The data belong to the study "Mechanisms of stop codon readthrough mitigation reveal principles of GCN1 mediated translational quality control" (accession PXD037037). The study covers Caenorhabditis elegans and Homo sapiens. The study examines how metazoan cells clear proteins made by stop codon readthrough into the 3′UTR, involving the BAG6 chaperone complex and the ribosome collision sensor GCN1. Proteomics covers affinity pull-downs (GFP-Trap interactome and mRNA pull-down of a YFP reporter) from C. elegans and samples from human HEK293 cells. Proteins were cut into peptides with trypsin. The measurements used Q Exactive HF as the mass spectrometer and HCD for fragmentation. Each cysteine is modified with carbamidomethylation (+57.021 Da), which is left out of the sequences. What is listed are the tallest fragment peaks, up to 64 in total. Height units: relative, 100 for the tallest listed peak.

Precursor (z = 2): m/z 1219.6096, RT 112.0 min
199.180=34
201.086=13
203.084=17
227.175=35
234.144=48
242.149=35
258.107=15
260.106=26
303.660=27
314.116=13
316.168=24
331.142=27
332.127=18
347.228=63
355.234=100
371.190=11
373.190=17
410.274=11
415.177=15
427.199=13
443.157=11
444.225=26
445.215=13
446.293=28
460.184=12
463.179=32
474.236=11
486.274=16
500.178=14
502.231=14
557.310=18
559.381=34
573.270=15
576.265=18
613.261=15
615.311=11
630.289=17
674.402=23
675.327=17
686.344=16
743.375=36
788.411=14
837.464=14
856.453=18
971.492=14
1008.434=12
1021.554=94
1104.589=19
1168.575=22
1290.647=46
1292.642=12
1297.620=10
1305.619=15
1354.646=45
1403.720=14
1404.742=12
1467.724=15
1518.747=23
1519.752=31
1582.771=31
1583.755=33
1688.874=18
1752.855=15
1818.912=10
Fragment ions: a_2 199.180; internal AE 201.086; internal MA 203.084; b_2 227.175; y_2 234.144; internal LQ 242.149; internal AEG 258.107; internal QM 260.106; internal MAE-H2O 314.116; internal QMA 331.142; internal MAE 332.127; y_3 347.228; b_3 355.234; internal AEGI 371.190; internal LQM 373.190; internal EGID 415.177; internal LQMA 444.225; y_4 446.293; internal QMAE 460.184; internal PSYD 463.179; b_4 486.274; b_5 557.310; y_5 559.381; internal PSYDL 576.265; y_6 674.402; b_6 686.344; b_7 743.375; y_7 837.464; b_8 856.453; b_9 971.492; y_9 1021.554; y_10-CH4SO 1104.589; y_10 1168.575; y_12-CH4SO 1290.647; y_11 1297.620; y_12 1354.646; y_13 1467.724; y_14 1582.771; b_15-H2O 1583.755; y_16-CH4SO 1688.874; y_16 1752.855
Putative peptide: ILQMAEGIDIGEM[Oxidation]PSYDLVLSK - firm, 99%
PTMs: oxidation on M13 | Formula: C107H176N24O36S2 | Calculated mass: 2437.2121 Da | Error: -3.0 ppm | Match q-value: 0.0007 | Source protein: NF-kappa-B-repressing factor (NKRF, O15226)